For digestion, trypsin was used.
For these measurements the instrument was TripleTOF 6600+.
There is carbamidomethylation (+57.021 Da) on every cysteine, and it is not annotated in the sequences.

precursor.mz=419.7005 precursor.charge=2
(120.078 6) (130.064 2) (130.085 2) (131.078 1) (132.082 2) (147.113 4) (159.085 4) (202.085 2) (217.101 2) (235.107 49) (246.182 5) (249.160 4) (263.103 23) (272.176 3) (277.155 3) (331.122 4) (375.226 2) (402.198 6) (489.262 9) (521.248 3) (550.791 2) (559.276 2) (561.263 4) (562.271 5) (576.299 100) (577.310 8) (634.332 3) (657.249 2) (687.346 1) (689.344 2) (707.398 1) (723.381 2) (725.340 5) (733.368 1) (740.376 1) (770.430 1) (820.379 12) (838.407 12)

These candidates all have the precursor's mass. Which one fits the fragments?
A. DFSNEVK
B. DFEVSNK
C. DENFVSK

Chosen: A (DFSNEVK). The b and y ion matches total 7 for A, 4 for B and 2 for C.

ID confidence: confident, 99%
What each peak is: y1 +K at 147.113, y2 +V at 246.182, y3 +E at 375.226, y4 +N at 489.262, y5 +S at 576.299, y6 +F at 723.381, b2 +DF at 263.103, y1-NH3 at 130.085, y5-NH3 at 559.276, a2 at 235.107, internal SN at 202.085, Imm-F at 120.078